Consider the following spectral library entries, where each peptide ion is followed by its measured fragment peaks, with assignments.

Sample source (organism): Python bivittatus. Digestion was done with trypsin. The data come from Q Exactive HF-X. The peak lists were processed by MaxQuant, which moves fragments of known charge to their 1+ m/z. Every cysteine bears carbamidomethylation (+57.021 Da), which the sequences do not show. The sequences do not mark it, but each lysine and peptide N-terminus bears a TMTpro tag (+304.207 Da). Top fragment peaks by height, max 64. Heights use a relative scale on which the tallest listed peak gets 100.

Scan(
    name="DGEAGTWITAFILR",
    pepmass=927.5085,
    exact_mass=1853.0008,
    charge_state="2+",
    ms2=[
    (110.072, 3),
    (120.081, 3, "imm(F)"),
    (136.076, 1),
    (159.092, 3, "imm(W)"),
    (175.119, 7, "y1"),
    (230.170, 3),
    (233.180, 2),
    (271.177, 1, "y2-NH3"),
    (305.214, 2, "whole tag"),
    (323.224, 2),
    (420.242, 7, "b1"),
    (451.320, 3),
    (578.312, 1, "a3"),
    (606.306, 4, "b3"),
    (619.392, 1, "y5"),
    (677.343, 2, "b4"),
    (682.410, 1),
    (720.441, 2, "y6"),
    (734.363, 2, "b5"),
    (781.477, 2),
    (833.525, 1, "y7"),
    (835.412, 5, "b6"),
    (880.544, 1),
    (1003.480, 4, "b7-H2O"),
    (1019.605, 3, "y8"),
    (1021.491, 5, "b7"),
    (1120.648, 1, "y9"),
    (1134.575, 4, "b8"),
    (1178.678, 4),
    (1217.614, 3, "b9-H2O"),
    (1236.627, 2),
    (1249.713, 9),
    (1288.650, 3, "b10-H2O"),
    (1306.656, 2, "b10"),
    (1405.580, 1),
    (1435.777, 25),
    (1453.724, 1, "b11"),
    (1550.803, 2),
    (1622.841, 2),
    (1625.849, 3),
    (1649.845, 2),
    (1654.864, 2),
    (1676.851, 5),
    (1680.871, 9),
    (1693.875, 35),
    (1698.890, 64),
    (1725.879, 5),
    (1810.982, 3),
    (1837.000, 4),
    (1855.010, 100)
]
)
Estimated confidence: high